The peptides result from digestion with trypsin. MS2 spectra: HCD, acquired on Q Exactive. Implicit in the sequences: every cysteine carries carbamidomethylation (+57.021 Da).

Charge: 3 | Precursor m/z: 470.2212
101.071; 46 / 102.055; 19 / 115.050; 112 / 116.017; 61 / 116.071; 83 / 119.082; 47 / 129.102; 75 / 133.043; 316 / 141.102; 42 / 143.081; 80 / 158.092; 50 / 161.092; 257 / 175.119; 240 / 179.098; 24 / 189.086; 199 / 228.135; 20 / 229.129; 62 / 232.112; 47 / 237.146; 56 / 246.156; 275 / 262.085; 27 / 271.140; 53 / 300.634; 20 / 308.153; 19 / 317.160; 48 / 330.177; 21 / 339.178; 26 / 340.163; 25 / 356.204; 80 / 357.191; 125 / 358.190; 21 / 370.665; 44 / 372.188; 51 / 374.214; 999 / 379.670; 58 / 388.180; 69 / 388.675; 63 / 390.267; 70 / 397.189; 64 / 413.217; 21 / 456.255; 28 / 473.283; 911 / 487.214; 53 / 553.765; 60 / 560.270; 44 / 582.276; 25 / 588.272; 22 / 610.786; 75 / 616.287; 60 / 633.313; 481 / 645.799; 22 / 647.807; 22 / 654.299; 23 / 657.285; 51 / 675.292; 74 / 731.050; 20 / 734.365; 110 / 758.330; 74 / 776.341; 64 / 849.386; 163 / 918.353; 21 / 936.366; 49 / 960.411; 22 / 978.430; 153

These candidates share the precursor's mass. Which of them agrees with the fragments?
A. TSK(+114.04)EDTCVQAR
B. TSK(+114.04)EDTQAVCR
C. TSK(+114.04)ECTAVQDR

A, that is, TSK(+114.04)EDTCVQAR. Counting the matched b and y ions gives 18 for A, 13 for B and 7 for C.

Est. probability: 0.99
Peak annotations: 374.214 y3, 473.283 y4, 633.313 y5, 133.043 imm C(cam), 246.156 y2, 161.092 a2, 175.119 y1, 189.086 b2, 849.386 y7, 978.430 y8, 357.191 y3-NH3, 734.365 y6, 356.204 y3-H2O, 610.786 y9++, 675.292 b5, 758.330 b6-H2O, 776.341 b6, 388.675 b6++, 229.129 y2-NH3, 616.287 y5-NH3, 379.670 b6-H2O++, 237.146 y4++, 487.214 int. K(+114.04)ED, 657.285 b5-H2O, 372.188 int. K(+114.04)E, 158.092 y1-NH3, 936.366 b7, 317.160 y5++, 101.071 imm Q, 560.270 b4, 456.255 y4-NH3, 262.085 int. TC, 179.098 y3-NH3++, 654.299 y10++, 645.799 y10-NH3++, 960.411 y8-H2O, 330.177 int. SK(+114.04), 918.353 b7-H2O, 413.217 b3-H2O, 228.135 int. VQ, 102.055 imm E